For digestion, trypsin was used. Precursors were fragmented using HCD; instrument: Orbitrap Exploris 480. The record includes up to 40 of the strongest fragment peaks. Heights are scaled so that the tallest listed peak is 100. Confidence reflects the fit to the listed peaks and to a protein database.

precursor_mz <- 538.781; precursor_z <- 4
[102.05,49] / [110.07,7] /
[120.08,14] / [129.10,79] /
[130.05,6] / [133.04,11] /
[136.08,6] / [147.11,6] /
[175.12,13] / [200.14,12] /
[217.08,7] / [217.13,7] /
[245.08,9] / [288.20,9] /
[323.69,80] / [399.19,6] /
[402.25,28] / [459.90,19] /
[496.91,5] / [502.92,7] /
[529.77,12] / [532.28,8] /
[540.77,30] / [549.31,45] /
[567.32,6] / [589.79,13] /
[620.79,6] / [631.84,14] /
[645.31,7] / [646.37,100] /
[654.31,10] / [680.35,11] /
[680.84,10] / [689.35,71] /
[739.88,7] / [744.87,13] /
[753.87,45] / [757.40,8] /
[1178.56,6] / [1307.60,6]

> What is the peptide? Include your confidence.
AKSSSRKTISSEDEPFNLR (prob. 0.99)

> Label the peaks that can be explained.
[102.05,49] imm(E) / [110.07,7] ? /
[120.08,14] imm(F) / [129.10,79] ? /
[130.05,6] ? / [133.04,11] ? /
[136.08,6] ? / [147.11,6] ? /
[175.12,13] y1 / [200.14,12] b2 /
[217.08,7] int. SE / [217.13,7] ? /
[245.08,9] int. ED / [288.20,9] y2 /
[323.69,80] y5 2+ / [399.19,6] ? /
[402.25,28] y3 / [459.90,19] b13 3+ /
[496.91,5] ? / [502.92,7] b14 3+ /
[529.77,12] ? / [532.28,8] ? /
[540.77,30] ? / [549.31,45] y4 /
[567.32,6] b11 2+ / [589.79,13] ? /
[620.79,6] ? / [631.84,14] b12 2+ /
[645.31,7] y11-NH3 2+ / [646.37,100] y5 /
[654.31,10] ? / [680.35,11] b13-H2O 2+ /
[680.84,10] b13-NH3 2+ / [689.35,71] b13 2+ /
[739.88,7] ? / [744.87,13] b14-H2O 2+ /
[753.87,45] b14 2+ / [757.40,8] y6-H2O /
[1178.56,6] ? / [1307.60,6] ?

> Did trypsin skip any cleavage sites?
Yes, 3; the enzyme did not cut after K2, R6 and K7.

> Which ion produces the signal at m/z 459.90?
The peak at m/z 459.90 belongs to b13 3+, i.e. the first 13 residues (AKSSSRKTISSED), charge 3+.